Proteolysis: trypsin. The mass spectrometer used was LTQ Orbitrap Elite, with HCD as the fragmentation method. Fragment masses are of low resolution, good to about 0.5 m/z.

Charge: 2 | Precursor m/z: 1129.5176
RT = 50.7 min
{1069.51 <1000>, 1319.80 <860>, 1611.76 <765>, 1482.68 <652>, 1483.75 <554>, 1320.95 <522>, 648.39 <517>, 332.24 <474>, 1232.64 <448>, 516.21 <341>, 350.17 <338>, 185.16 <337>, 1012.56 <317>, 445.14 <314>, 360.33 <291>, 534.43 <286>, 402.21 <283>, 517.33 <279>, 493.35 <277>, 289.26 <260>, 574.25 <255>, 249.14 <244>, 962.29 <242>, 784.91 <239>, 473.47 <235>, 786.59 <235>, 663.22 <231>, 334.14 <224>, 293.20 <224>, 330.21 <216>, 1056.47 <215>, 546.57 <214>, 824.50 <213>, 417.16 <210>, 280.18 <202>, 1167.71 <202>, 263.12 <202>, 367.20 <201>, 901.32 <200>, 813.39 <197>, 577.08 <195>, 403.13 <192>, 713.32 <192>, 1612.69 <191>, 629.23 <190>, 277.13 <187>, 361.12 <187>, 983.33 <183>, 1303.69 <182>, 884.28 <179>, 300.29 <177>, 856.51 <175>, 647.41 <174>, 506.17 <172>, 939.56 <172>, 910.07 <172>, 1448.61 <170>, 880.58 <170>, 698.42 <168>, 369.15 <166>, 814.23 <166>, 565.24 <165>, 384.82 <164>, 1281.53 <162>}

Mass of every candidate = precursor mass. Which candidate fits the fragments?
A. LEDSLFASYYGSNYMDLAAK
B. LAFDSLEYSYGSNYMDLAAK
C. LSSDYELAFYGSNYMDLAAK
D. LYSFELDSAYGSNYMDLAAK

B, peptide LAFDSLEYSYGSNYMDLAAK.

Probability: 99%
Interpreted peaks:
mz,ion
185.16,b2
289.26,y3
332.24,b3
402.21,y4
516.21,b5-H2O
517.33,y5
534.43,b5
647.41,b6
648.39,y6
939.56,b8
1012.56,y9
1069.51,y10
1232.64,y11
1319.80,y12
1320.95,y12 iso1
1482.68,y13
1483.75,y13 iso1
1611.76,y14
1612.69,y14 iso1